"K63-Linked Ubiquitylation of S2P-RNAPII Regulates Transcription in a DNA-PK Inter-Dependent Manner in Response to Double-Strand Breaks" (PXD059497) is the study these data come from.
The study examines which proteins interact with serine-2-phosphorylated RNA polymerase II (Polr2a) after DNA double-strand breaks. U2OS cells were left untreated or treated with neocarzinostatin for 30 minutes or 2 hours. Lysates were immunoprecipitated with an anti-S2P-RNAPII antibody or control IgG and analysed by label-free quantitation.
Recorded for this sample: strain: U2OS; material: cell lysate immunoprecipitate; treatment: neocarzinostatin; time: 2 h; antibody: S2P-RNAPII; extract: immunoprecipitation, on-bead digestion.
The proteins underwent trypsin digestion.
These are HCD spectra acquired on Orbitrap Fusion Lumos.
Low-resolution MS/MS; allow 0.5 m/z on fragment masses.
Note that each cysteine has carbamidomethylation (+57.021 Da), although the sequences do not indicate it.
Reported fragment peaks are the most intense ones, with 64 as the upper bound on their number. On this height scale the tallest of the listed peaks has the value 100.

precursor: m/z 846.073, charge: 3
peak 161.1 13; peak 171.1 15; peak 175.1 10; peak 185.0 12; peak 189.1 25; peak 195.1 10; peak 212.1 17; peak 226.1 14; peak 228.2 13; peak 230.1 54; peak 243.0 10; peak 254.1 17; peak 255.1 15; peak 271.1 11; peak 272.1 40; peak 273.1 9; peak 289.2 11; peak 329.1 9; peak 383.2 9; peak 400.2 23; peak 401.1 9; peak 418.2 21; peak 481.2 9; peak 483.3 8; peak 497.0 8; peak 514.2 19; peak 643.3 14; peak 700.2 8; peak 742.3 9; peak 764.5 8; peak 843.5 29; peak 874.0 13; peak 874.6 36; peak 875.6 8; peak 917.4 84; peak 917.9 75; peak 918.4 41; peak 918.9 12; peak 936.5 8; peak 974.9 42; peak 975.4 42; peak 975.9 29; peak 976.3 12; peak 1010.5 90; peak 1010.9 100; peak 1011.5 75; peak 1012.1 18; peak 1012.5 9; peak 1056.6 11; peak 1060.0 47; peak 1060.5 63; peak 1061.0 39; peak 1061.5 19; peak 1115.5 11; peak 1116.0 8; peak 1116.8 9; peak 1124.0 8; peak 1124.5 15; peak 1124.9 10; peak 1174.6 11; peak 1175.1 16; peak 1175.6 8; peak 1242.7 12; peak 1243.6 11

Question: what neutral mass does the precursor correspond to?
First m/z − 1.00728, then × 3: 2535.197 Da.

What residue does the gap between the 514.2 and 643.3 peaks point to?
The difference is 129.1, which corresponds to glutamate (E), residue mass 129.0.

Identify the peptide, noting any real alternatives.
1. STTQVADSGYQRGENVTVENQPR: 99%

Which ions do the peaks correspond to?
| m/z | ion |
|---|---|
| 161.1 | a2 |
| 171.1 | b2-H2O |
| 175.1 | y1 |
| 189.1 | b2 |
| 272.1 | y2 |
| 383.2 | y3-NH3 |
| 400.2 | y3 |
| 418.2 | b4 |
| 514.2 | y4 |
| 643.3 | y5 |
| 700.2 | y12^2+ |
| 742.3 | y6 |
| 843.5 | y7 |
| 874.0 | y15^2+ |
| 917.4 | y16^2+ |
| 974.9 | y17^2+ |
| 1010.9 | y18^2+ |
| 1056.6 | y9 |
| 1060.0 | y19^2+ |
| 1174.6 | y21^2+ |
| 1242.7 | y11 |
| 1243.6 | y11 13C |

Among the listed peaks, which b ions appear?
b2 and b4.

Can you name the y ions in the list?
y1, y2, y3, y4, y5, y6, y7, y9, y11, y12, y15, y16, y17, y18, y19 and y21.

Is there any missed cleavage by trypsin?
1 skipped, after R12.

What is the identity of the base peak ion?
You are looking at y18^2+ at m/z 1010.9, which corresponds to the last 18 residues (ADSGYQRGENVTVENQPR), charge 2+.